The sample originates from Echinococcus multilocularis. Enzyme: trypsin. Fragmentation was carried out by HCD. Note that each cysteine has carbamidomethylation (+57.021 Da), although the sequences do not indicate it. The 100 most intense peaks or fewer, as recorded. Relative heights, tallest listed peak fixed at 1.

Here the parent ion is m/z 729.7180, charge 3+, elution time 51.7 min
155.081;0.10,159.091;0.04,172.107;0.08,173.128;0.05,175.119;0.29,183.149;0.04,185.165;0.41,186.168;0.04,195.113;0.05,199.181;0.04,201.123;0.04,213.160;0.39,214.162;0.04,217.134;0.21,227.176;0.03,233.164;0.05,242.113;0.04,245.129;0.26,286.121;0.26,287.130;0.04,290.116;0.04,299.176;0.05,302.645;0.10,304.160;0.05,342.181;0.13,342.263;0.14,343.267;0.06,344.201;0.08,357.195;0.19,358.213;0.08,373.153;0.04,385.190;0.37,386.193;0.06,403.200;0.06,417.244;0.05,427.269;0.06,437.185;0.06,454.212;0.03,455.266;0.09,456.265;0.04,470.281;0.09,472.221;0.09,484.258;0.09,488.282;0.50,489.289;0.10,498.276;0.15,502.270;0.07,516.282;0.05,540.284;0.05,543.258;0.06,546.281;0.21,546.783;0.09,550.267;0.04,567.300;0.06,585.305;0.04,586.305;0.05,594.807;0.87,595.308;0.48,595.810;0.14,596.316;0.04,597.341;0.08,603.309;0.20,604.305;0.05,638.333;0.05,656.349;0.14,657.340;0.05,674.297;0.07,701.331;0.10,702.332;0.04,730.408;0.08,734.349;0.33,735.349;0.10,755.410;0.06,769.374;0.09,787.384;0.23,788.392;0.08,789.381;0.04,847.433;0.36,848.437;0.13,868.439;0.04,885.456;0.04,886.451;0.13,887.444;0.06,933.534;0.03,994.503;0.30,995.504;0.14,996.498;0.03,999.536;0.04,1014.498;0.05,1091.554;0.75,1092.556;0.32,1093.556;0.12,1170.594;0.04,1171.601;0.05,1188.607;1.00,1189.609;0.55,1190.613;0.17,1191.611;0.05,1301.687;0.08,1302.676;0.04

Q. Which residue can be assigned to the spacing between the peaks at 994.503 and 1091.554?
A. They sit 97.051 apart, and that matches proline (P) (residue mass 97.053).

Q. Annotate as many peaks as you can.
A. 155.081 -> internal PG | 175.119 -> y1 | 185.165 -> a2 | 186.168 -> a2 isotope | 195.113 -> internal PP | 213.160 -> b2 | 214.162 -> b2 isotope | 217.134 -> internal PF-CO | 242.113 -> internal SPG | 245.129 -> internal PF | 286.121 -> internal PGM | 290.116 -> internal MAS | 304.160 -> y2 | 342.181 -> internal PPF | 344.201 -> b3 | 358.213 -> internal PFL | 373.153 -> internal SPGM | 385.190 -> internal PGMV | 386.193 -> internal PGMV isotope | 403.200 -> internal LMAS | 417.244 -> y3 | 455.266 -> internal LPPF | 456.265 -> internal LPPF isotope | 484.258 -> b5-H2O | 488.282 -> y4 | 489.289 -> y4 isotope | 498.276 -> internal PGMVL | 502.270 -> b5 | 546.281 -> y9^2 | 546.783 -> y9^2 isotope | 586.305 -> internal PPFLM | 594.807 -> y10^2 | 595.308 -> y10^2 isotope | 595.810 -> y10^2 2nd isotope | 596.316 -> y10^2 3rd isotope | 603.309 -> y5 | 638.333 -> b7-H2O | 656.349 -> b7 | 701.331 -> internal PPFLMD | 702.332 -> internal PPFLMD isotope | 734.349 -> y6 | 735.349 -> y6 isotope | 769.374 -> b8-H2O | 787.384 -> b8 | 788.392 -> b8 isotope | 847.433 -> y7 | 848.437 -> y7 isotope | 868.439 -> b9-H2O | 886.451 -> b9 | 994.503 -> y8 | 995.504 -> y8 isotope | 999.536 -> b10 | 1091.554 -> y9 | 1092.556 -> y9 isotope | 1093.556 -> y9 2nd isotope | 1170.594 -> y10-H2O | 1171.601 -> y10-H2O isotope | 1188.607 -> y10 | 1189.609 -> y10 isotope | 1190.613 -> y10 2nd isotope | 1191.611 -> y10 3rd isotope | 1301.687 -> y11

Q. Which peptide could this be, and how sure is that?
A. VLMASPGMVLPPFLMDALER
Confidence: high, 99%

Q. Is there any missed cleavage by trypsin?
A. No, none.

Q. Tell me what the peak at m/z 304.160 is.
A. m/z 304.160, ion y2, the last 2 residues (ER), charge 1+.

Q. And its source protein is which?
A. Sidoreflexin (EmuJ_000833100, A0A068YET4), residues 233 to 252.